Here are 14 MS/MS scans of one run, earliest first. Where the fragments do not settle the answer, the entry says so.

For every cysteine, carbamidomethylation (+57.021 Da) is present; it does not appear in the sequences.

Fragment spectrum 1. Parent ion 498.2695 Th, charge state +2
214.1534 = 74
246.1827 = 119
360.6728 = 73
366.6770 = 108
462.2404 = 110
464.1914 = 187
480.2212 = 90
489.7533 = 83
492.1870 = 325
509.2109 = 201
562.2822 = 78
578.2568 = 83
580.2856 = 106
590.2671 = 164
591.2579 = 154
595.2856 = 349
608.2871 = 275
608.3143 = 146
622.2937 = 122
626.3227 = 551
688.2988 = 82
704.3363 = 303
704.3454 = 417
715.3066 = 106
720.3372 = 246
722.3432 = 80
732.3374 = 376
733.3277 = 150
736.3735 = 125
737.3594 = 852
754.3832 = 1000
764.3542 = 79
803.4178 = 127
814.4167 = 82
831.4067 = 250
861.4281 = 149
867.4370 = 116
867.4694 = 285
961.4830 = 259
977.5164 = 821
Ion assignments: 246.18 (y2), 626.32 (y5), 754.38 (y6), 867.47 (y7), 608.31 (y5-H2O), 736.37 (y6-H2O), 737.36 (y6-NH3), 595.29 (b5-H2O), 732.34 (b6-H2O), 733.33 (b6-NH3), 366.68 (b6-H2O++), 831.41 (b7-H2O), 214.15 (a2), 489.75 (prec-NH3++), 480.22 (internal-ENHV), 509.21 (internal-QENH)
Peptide call: QLQENHVK
Est. probability: 90%

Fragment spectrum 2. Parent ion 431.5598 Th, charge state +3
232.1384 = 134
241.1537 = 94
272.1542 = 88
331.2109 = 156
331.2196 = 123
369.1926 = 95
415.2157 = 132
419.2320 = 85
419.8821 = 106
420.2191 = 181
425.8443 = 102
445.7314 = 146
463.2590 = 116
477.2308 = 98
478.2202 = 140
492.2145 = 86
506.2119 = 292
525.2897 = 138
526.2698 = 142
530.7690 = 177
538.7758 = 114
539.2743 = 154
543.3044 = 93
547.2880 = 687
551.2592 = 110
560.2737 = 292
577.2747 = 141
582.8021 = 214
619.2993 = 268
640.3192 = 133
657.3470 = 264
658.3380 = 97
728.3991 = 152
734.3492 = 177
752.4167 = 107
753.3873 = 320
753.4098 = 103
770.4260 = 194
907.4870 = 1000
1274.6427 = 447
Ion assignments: 331.22 (y2), 543.30 (y4), 272.15 (y4++), 657.35 (y5), 770.43 (y6), 907.49 (y7), 547.29 (y8++), 582.80 (y9++), 525.29 (y4-H2O), 526.27 (y4-NH3), 640.32 (y5-NH3), 752.42 (y6-H2O), 753.41 (y6-NH3), 445.73 (y7-NH3++), 538.78 (y8-NH3++), 506.21 (b4-NH3), 619.30 (b5-NH3), 415.22 (b7-H2O++), 551.26 (b9-NH3++)
Peptide call: QAWHINPDRR
Est. probability: 99%

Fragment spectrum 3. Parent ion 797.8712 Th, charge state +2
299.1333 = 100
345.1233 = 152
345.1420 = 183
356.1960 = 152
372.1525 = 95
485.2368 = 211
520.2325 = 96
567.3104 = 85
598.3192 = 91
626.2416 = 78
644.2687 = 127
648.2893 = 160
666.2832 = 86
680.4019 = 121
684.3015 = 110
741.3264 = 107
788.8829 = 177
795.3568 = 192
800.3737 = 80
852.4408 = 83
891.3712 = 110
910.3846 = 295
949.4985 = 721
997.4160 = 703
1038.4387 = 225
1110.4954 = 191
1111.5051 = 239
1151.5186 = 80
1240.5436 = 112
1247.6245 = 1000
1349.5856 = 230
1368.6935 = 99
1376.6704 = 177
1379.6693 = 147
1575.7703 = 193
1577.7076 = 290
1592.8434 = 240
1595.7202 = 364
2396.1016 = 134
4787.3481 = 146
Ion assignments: 520.23 (y4), 648.29 (y5), 795.36 (y6), 910.38 (y7), 997.42 (y8), 1110.50 (y9), 684.30 (y11++), 741.33 (y12++), 356.20 (b3), 485.24 (b4), 598.32 (b5), 800.37 (b7), 1349.59 (y11-H2O), 372.15 (internal-NQE), 1111.51 (y9 isotope)
Peptide call: INQELSDFQNACR
Est. probability: 99%

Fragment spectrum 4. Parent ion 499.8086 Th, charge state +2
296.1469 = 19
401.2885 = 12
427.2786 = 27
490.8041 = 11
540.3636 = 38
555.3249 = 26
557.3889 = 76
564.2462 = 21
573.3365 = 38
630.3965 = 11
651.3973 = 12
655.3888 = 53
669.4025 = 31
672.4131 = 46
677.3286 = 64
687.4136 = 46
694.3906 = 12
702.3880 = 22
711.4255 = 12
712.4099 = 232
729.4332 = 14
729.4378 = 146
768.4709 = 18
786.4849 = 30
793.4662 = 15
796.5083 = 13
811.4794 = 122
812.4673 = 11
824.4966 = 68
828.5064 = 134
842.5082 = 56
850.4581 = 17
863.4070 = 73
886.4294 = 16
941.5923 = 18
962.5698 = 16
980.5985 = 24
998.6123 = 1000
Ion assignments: 557.39 (y4), 672.41 (y5), 729.44 (y6), 828.51 (y7), 941.59 (y8), 824.50 (b8), 427.28 (y3-NH3), 540.36 (y4-NH3), 655.39 (y5-NH3), 711.43 (y6-H2O), 712.41 (y6-NH3), 811.48 (y7-NH3), 796.51 (a8), 490.80 (prec-H2O++), 998.61 (prec)
Peptide call: GLVGDILRR
Est. probability: 99%

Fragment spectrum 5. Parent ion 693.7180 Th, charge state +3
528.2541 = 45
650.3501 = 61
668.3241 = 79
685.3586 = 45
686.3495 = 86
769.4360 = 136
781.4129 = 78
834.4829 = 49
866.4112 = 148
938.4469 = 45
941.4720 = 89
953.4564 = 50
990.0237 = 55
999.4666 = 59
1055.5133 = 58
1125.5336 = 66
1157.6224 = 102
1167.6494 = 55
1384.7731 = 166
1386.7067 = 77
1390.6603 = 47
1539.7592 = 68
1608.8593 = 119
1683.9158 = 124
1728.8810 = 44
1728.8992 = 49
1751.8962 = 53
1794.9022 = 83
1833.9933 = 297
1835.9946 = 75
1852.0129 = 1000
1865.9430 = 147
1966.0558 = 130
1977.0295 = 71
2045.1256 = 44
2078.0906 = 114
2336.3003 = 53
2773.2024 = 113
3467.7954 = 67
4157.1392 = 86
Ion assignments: 834.48 (y7), 1167.65 (y10), 1683.92 (y15), 1852.01 (y17), 1966.06 (y18), 1608.86 (b15), 1835.99 (b17), 1833.99 (y17-H2O)
Peptide call: INPAGSPFKPVHTYVLNPK
Est. probability: 35%

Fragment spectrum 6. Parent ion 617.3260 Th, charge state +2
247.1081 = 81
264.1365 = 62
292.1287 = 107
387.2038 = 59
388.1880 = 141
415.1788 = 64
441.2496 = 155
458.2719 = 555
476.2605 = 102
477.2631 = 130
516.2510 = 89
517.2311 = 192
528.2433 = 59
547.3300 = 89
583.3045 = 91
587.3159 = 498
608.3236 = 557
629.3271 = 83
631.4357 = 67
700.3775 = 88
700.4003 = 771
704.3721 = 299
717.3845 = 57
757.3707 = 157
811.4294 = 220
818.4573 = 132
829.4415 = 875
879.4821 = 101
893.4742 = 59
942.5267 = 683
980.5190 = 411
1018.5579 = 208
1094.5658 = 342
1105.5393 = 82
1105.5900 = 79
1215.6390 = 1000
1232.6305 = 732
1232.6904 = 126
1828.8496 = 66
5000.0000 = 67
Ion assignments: 458.27 (y4), 587.32 (y5), 700.40 (y6), 829.44 (y7), 942.53 (y8), 1105.59 (y9), 292.13 (b2), 441.25 (y4-NH3), 811.43 (y7-H2O), 387.20 (b3-H2O), 388.19 (b3-NH3), 516.25 (b4-H2O), 517.23 (b4-NH3), 629.33 (b5-H2O), 264.14 (a2), 608.32 (prec-H2O++)
Peptide call: QYLELEPSVR
Est. probability: 99%

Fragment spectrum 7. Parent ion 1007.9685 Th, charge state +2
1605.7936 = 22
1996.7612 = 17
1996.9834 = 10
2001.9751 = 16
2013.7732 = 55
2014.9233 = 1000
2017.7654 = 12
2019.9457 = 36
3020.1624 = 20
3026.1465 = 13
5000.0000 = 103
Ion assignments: 1605.79 (y14), 2014.92 (prec)
Peptide call: MYDIDSNGSIDRQEMLK
Est. probability: 60%

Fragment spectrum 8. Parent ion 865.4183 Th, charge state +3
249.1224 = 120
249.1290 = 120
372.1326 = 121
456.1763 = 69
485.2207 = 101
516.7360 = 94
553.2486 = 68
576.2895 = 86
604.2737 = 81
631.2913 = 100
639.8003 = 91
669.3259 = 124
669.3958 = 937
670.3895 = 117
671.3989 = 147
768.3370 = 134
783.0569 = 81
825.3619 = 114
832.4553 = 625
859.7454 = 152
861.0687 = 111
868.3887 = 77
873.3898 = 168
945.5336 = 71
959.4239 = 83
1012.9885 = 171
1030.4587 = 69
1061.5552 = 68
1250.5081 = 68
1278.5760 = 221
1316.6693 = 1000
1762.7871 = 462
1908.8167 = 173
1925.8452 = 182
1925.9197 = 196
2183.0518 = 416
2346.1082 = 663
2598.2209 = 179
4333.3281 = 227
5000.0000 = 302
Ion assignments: 669.40 (y6), 832.46 (y7), 945.53 (y8), 1316.67 (y11), 1925.92 (y17), 1012.99 (y18++), 2183.05 (y20), 2346.11 (y21), 249.12 (b2), 669.33 (b6), 604.27 (b11++), 1278.58 (b12), 639.80 (b12++), 768.34 (b14++), 825.36 (b15++), 1762.79 (b16), 1925.85 (b17), 959.42 (b9-H2O), 873.39 (b16-NH3++), 1908.82 (b17-NH3), 859.75 (prec-NH3+++), 372.13 (internal-PCN), 485.22 (internal-PCNL)
Peptide call: TFYSAVGNHETAPCNLYPTPNIK
Est. probability: 90%

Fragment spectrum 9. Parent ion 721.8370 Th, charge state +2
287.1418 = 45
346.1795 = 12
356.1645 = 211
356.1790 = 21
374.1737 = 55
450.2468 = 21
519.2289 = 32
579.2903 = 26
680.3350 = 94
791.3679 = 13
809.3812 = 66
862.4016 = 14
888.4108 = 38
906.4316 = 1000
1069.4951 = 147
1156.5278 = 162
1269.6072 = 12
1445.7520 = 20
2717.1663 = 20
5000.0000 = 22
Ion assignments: 450.25 (y3), 579.29 (y4), 680.34 (y5), 809.38 (y6), 906.43 (y7), 1069.50 (y8), 1156.53 (y9), 1269.61 (y10), 287.14 (b2), 374.17 (b3), 791.37 (y6-H2O), 888.41 (y7-H2O), 356.16 (b3-H2O), 519.23 (b4-H2O), 346.18 (a3)
Peptide call: [Acetyl]-MISYPETEQFR
Est. probability: 99%

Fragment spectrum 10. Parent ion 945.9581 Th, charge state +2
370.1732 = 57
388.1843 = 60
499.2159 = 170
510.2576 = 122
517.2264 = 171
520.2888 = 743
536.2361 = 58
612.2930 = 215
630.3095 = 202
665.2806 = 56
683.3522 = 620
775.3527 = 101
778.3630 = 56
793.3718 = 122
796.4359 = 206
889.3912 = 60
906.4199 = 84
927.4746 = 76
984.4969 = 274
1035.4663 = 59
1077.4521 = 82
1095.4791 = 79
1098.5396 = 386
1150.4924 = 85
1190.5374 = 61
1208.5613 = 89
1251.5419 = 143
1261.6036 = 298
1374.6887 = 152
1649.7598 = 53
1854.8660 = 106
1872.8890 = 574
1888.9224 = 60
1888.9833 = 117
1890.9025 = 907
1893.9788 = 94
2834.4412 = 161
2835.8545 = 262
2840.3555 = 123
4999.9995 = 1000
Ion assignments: 1150.49 (y9), 1251.54 (y10)
Peptide call: GLQILDTMGYVDSHWR
Est. probability: 60%
Not ruled out: CLNTKCAPLCQNQRK, 10%
More than one peptide fits the precursor and some of the fragments.

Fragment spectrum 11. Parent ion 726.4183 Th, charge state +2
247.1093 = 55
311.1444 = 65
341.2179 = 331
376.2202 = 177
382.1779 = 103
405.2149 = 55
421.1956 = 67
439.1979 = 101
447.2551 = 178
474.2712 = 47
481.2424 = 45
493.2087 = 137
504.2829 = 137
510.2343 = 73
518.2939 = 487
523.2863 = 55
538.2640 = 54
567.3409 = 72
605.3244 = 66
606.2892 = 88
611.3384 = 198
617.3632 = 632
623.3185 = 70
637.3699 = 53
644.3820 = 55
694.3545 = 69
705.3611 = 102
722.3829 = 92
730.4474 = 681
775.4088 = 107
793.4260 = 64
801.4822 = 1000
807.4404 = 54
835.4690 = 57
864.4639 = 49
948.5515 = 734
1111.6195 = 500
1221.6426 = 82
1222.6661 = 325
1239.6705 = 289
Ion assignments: 376.22 (y4), 447.26 (y5), 518.29 (y6), 617.36 (y7), 730.45 (y8), 801.48 (y9), 948.55 (y10), 1111.62 (y11), 1239.67 (y12), 341.22 (b3), 504.28 (b4), 722.38 (b6), 835.47 (b7), 611.34 (y12-H2O++), 705.36 (b6-NH3), 382.18 (internal-YFA), 405.21 (internal-IQY), 439.20 (internal-QYF), 510.23 (internal-QYFA)
Peptide call: VIQYFALVAAAGTK
Est. probability: 45%
Not ruled out: VIQYFALVAAASAK, 45%
More than one peptide fits the precursor and some of the fragments.

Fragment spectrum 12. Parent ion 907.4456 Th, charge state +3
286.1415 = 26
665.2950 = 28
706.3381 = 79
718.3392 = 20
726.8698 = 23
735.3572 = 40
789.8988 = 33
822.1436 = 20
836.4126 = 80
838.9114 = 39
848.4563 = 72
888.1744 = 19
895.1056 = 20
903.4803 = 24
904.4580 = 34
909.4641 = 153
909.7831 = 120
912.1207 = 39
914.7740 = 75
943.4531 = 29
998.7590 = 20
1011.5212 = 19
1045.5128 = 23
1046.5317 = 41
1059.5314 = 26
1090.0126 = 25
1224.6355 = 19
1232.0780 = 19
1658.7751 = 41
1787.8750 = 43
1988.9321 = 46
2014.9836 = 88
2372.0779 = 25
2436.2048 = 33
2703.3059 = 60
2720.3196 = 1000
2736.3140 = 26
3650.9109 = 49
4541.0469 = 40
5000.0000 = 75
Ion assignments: 735.36 (y6), 848.46 (y7), 1011.52 (y8), 2014.98 (y16), 286.14 (b3), 706.34 (b6), 1045.51 (b9), 789.90 (b13++), 718.34 (y6-NH3), 1658.78 (y13-NH3), 2720.32 (prec)
Peptide call: DVAEKYPEIKFEEMYLDTVCLK
Est. probability: 90%

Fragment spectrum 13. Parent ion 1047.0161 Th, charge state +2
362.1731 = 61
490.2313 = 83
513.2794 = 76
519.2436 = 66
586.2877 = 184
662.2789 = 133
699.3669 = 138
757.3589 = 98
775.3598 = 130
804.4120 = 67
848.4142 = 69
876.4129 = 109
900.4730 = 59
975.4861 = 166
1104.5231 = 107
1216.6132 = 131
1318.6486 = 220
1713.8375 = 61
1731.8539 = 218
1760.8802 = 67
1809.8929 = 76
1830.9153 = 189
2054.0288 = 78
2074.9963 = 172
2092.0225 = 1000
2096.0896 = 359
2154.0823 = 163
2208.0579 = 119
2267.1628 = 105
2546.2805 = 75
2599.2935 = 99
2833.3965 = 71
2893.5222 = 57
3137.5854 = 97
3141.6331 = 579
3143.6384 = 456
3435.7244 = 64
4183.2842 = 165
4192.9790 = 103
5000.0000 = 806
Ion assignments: 586.29 (y4), 699.37 (y5), 1731.85 (y14), 1830.92 (y15), 362.17 (b3), 1713.84 (y14-H2O)
Peptide call: FDVKGDM[Oxidation]TLEELIEYFK
Est. probability: 80%

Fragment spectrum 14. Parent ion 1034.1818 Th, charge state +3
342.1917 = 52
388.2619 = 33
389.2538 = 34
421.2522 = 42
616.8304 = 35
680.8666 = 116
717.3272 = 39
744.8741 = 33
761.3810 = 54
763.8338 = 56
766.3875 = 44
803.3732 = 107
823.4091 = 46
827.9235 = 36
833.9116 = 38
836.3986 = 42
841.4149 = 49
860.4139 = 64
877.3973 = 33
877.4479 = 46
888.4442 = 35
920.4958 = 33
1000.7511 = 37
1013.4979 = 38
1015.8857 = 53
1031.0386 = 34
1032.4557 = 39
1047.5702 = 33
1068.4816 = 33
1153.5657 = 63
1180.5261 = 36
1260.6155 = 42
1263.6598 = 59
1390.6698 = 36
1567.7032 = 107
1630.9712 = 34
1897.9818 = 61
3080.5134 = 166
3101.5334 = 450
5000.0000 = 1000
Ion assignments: 1263.66 (y11), 680.87 (y12++), 860.41 (b7)
Peptide call: TYLFTYATVYDAISMPTLADMFELPVK
Est. probability: 55%

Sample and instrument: The sample is from Adineta vaga. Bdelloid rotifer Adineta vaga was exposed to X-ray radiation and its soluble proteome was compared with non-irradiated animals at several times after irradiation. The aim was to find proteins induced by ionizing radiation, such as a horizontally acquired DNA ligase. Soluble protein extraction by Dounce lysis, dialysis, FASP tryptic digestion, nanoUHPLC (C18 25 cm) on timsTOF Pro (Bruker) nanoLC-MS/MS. Experimental condition: material: whole animal soluble protein extract. The peptides come from proteins digested with trypsin. Instrument used: timsTOF Pro.